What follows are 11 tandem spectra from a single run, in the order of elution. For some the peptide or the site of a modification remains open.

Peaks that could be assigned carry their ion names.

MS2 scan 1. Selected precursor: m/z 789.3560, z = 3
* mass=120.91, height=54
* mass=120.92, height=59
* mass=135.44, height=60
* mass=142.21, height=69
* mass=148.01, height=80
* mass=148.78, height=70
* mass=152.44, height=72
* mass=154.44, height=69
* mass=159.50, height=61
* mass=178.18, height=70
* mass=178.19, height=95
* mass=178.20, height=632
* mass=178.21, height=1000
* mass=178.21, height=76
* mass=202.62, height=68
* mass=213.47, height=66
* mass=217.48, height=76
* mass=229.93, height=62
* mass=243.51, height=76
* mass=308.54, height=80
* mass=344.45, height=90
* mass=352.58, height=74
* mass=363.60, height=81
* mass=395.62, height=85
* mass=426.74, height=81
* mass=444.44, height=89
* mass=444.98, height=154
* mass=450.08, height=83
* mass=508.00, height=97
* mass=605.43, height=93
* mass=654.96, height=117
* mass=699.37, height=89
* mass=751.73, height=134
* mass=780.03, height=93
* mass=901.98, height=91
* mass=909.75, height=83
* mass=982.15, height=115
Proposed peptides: no peptide assigned
Neutral mass: 2365.046 Da

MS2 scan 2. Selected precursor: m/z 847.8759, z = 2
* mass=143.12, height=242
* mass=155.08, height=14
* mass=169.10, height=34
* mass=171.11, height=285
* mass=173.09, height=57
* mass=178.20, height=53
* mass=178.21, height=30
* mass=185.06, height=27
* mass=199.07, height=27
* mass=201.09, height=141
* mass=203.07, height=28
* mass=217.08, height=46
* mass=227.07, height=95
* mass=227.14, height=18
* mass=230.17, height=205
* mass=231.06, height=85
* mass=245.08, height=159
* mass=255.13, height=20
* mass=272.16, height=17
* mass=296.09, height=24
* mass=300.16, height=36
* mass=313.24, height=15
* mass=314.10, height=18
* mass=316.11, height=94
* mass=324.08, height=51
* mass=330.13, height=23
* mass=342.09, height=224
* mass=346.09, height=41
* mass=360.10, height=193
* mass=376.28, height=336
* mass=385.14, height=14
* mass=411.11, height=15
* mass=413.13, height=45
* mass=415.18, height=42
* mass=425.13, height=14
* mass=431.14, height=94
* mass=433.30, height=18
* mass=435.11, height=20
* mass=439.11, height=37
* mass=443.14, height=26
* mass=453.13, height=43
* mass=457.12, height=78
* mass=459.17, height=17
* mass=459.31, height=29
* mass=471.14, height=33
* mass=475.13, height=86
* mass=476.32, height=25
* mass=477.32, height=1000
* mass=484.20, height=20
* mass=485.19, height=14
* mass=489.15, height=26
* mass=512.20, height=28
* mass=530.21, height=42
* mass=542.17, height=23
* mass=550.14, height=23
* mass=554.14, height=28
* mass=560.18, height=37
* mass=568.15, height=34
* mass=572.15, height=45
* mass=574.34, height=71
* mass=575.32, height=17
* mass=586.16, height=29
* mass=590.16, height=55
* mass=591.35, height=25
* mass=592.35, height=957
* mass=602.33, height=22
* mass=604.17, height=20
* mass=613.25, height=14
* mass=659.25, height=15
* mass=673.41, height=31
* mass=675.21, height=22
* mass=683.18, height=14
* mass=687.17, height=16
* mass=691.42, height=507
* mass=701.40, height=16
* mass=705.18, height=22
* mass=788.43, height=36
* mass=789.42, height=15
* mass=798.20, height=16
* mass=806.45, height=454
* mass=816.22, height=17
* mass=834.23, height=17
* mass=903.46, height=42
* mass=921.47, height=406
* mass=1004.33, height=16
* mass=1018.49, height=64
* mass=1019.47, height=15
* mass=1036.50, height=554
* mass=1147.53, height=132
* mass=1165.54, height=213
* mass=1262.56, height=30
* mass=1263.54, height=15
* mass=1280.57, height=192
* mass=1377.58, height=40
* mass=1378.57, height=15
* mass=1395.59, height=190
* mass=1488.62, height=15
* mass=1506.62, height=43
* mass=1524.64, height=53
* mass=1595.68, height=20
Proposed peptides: unidentified
Neutral mass: 1693.737 Da

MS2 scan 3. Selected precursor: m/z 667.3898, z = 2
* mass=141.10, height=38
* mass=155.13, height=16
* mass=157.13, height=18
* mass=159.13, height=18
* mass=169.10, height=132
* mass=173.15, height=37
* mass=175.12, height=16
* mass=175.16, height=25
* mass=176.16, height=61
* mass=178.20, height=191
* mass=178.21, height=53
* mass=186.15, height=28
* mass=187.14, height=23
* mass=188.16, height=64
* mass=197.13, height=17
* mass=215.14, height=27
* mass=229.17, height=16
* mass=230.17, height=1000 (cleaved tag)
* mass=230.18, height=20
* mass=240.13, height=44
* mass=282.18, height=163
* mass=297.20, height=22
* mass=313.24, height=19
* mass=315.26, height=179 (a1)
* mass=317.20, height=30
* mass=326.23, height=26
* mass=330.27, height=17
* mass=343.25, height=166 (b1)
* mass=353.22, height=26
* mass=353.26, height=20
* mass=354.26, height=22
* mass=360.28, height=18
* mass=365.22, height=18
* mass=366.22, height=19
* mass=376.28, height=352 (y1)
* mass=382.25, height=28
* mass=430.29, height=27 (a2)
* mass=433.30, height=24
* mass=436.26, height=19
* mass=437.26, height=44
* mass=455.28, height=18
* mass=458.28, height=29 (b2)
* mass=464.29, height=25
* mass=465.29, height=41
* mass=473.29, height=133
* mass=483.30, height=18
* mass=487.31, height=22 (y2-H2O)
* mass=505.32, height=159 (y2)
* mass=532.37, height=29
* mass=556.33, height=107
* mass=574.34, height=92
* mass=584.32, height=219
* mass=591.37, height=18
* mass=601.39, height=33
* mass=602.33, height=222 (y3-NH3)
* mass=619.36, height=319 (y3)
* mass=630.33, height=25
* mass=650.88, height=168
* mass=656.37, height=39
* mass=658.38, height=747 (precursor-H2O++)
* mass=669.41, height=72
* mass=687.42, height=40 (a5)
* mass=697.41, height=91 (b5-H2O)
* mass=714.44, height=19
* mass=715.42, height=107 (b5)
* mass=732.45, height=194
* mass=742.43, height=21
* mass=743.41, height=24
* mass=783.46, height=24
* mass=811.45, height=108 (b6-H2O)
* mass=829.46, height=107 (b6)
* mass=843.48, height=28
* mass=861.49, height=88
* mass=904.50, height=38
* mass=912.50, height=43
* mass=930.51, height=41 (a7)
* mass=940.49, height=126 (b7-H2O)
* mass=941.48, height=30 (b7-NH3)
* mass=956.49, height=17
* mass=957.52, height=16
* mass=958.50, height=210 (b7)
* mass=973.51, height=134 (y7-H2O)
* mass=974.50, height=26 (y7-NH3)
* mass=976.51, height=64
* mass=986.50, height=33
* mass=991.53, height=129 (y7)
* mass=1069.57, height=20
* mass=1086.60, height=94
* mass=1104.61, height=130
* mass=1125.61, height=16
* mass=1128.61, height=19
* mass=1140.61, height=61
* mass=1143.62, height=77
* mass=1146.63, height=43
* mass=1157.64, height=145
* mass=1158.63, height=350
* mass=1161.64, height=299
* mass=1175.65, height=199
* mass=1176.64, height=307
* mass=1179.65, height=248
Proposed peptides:
- (tmt)-IDTGVNEK(tmt), uncertain, 45%
Neutral mass: 1332.765 Da

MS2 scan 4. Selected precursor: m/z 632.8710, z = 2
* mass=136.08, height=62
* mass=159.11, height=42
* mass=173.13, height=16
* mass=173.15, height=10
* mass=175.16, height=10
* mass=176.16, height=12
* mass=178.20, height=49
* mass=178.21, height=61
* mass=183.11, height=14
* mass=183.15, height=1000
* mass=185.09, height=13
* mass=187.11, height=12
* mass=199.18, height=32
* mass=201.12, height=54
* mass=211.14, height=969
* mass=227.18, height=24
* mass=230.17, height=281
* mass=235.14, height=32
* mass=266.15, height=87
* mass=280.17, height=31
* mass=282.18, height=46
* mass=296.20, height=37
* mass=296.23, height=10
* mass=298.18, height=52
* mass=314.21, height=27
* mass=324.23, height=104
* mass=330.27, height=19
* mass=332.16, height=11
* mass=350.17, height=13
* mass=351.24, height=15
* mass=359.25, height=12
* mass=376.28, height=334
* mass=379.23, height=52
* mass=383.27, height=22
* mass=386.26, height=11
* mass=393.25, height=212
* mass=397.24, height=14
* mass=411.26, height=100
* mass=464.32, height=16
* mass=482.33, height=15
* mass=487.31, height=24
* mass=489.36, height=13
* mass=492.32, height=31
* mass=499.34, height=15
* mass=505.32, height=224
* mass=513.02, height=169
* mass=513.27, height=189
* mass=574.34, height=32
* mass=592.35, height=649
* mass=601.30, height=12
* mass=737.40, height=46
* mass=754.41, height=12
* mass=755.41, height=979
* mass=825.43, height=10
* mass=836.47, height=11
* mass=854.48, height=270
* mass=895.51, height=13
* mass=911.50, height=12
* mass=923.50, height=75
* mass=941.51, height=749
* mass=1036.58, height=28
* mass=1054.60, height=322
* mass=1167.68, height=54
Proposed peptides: none found
Neutral mass: 1263.727 Da

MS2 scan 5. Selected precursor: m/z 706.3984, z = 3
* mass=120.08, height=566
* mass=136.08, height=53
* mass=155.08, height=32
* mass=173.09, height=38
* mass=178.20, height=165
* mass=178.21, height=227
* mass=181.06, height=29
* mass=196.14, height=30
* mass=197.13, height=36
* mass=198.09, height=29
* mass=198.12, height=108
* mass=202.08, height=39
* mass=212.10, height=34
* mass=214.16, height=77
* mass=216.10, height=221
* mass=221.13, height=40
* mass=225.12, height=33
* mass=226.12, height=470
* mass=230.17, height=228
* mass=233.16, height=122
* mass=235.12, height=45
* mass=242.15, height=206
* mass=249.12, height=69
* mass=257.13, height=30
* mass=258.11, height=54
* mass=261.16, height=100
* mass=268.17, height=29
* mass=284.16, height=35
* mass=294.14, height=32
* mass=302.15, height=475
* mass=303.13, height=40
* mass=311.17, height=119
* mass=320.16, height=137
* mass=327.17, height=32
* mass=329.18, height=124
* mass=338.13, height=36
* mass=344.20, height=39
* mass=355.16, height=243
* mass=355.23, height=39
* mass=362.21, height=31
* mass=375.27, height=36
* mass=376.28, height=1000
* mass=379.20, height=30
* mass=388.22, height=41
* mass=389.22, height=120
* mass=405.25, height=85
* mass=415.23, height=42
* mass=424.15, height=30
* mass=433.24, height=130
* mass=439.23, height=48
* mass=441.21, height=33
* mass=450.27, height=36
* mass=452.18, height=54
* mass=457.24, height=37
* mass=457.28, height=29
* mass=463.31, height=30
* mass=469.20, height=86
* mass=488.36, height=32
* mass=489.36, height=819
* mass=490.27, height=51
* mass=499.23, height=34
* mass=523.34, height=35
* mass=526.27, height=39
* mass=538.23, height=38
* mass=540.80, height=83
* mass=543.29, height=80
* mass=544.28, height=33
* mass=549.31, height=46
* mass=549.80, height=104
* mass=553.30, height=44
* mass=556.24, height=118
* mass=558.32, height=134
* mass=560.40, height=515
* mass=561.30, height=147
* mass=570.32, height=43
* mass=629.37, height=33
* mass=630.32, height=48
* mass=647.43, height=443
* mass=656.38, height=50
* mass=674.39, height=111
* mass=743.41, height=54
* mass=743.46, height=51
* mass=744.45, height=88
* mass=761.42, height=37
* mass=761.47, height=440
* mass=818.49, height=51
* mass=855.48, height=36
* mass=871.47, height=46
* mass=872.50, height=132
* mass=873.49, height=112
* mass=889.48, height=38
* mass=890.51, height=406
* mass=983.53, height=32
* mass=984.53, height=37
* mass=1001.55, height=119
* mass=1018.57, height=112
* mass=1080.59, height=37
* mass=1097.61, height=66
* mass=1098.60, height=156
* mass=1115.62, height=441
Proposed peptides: no peptide assigned
Neutral mass: 2116.173 Da

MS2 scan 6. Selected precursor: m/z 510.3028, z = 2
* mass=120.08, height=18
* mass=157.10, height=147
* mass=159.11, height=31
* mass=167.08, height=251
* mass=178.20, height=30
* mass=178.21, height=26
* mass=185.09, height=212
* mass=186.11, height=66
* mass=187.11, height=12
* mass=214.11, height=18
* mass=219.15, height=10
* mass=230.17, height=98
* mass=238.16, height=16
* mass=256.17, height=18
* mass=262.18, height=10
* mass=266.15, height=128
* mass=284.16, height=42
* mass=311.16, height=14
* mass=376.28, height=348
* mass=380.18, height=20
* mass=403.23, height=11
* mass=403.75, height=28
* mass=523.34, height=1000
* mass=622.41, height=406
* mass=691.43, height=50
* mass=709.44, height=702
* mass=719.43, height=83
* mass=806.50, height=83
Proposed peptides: none found
Neutral mass: 1018.591 Da

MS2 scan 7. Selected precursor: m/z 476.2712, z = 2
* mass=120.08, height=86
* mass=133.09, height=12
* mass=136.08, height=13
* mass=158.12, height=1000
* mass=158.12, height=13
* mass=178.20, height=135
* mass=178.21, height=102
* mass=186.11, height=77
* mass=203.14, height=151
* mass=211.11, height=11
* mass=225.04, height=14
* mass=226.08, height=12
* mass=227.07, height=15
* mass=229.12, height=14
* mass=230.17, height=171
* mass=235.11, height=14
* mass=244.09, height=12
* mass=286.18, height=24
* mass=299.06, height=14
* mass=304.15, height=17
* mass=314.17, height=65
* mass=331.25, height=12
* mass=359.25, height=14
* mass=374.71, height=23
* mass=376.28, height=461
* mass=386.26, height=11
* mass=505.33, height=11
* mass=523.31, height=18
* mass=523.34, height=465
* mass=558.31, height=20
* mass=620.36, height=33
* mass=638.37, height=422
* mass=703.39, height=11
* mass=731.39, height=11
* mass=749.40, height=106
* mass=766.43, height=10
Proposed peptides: no reliable match
Neutral mass: 950.528 Da

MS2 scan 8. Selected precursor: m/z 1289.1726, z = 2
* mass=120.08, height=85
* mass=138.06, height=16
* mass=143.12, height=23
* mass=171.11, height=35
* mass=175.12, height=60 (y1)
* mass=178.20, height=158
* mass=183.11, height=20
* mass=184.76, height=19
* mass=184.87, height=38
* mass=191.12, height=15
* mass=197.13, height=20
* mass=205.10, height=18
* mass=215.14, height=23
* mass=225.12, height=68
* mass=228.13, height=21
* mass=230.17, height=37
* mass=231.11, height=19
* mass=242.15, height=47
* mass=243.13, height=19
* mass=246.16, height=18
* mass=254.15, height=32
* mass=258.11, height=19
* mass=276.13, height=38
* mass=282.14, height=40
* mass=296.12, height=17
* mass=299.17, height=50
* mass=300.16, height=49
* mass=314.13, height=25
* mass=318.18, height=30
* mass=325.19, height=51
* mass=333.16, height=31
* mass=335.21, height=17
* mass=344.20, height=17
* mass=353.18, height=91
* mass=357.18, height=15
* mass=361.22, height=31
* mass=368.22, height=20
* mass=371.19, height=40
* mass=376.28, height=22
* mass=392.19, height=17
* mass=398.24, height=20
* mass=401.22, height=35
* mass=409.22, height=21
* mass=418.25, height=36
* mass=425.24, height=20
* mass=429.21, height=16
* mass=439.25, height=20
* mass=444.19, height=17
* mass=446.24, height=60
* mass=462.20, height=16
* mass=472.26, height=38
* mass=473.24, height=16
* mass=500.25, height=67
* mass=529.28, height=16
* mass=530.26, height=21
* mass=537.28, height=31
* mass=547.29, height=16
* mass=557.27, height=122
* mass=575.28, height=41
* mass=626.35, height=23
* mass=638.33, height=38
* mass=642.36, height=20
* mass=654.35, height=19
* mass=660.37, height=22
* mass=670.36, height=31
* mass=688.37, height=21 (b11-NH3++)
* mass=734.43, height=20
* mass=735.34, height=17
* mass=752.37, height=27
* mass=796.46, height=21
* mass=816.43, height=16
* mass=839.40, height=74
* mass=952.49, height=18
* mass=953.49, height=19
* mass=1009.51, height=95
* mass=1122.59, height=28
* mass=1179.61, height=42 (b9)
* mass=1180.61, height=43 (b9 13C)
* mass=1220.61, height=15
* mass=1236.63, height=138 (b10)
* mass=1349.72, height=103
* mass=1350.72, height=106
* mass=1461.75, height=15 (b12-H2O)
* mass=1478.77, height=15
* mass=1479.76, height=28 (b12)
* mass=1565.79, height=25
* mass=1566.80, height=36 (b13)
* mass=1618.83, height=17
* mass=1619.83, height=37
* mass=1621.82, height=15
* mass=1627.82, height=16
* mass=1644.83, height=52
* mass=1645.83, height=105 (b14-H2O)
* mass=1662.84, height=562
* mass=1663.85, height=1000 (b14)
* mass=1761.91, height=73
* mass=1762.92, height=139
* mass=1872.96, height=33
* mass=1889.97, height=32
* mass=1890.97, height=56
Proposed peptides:
- (tmt)-HLSVSSQNPGRSSPPPGYVPER, outside chance, 25%
- (tmt)-HSMRYFETVVSWPGLREPR at M+1, outside chance, 10%
More than one peptide fits the precursor and some of the fragments.
Neutral mass: 2576.331 Da

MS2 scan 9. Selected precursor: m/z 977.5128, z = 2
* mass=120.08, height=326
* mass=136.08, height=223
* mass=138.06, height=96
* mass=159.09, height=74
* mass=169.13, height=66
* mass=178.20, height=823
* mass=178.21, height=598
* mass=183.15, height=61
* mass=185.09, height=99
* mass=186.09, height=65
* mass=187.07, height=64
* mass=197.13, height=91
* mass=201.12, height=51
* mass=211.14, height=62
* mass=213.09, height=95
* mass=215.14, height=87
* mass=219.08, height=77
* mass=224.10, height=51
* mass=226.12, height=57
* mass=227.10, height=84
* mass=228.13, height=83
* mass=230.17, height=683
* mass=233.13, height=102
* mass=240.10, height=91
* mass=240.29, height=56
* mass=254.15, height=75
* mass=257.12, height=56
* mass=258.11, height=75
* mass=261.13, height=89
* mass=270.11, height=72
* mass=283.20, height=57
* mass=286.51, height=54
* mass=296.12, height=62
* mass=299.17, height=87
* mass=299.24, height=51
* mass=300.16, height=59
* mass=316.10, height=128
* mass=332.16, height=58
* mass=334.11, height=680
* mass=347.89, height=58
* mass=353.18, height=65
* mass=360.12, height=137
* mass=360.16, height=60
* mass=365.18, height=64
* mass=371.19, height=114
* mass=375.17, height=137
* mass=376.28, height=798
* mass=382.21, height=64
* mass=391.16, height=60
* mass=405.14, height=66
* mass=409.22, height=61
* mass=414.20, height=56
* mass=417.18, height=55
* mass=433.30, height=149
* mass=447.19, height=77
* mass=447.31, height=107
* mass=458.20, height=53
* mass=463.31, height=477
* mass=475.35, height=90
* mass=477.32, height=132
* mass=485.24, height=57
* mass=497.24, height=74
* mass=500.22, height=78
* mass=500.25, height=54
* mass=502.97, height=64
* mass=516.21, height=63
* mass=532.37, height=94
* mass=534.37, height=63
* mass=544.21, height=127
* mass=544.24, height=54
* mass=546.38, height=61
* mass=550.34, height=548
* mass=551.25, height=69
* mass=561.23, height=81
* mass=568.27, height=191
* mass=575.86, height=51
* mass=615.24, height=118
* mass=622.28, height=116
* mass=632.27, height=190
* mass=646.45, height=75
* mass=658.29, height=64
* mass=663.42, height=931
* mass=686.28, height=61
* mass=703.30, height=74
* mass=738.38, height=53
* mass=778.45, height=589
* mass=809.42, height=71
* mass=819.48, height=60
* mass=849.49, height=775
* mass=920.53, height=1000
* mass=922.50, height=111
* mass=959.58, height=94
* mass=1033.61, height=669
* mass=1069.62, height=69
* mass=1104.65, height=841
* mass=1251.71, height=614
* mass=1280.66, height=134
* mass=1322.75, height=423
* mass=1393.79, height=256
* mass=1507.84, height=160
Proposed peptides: no reliable match
Neutral mass: 1953.011 Da

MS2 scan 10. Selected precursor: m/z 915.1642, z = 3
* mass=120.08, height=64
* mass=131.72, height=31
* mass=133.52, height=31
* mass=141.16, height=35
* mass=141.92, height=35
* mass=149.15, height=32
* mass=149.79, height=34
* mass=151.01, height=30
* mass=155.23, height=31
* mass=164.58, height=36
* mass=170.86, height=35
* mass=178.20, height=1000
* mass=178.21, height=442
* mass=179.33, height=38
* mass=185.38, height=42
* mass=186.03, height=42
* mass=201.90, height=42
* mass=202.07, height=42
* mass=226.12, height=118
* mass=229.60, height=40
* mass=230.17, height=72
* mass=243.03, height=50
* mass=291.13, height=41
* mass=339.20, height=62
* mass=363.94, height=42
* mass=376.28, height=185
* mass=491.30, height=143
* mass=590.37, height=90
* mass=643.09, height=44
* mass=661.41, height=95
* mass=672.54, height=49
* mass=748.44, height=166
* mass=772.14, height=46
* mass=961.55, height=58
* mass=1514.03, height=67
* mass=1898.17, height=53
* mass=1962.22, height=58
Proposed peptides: none found
Neutral mass: 2742.471 Da

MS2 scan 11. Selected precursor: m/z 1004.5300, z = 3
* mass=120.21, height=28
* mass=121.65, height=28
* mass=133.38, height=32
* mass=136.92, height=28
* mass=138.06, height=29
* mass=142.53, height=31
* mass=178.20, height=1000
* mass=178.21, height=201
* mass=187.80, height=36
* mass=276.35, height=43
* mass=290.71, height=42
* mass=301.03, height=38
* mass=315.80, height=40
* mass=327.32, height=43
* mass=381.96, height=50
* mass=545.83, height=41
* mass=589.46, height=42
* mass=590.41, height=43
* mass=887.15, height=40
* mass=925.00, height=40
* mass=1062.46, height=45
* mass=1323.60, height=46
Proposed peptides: not identified
Neutral mass: 3010.568 Da

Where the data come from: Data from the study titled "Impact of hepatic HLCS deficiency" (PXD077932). The biological source of the sample is Mus musculus. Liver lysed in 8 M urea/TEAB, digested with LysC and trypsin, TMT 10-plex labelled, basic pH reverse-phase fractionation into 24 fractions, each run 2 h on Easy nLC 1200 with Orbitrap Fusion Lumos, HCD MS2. Conditions of this sample: run type: fraction series; material: liver; genotype: Hlcs floxed; time: 24 h fasted; tmt mix: eGFP-injected control and iCre-injected Hlcs liver knockout; fraction: 2. Proteins were digested with trypsin. The measurements used Orbitrap Fusion Lumos as the mass spectrometer and HCD for fragmentation.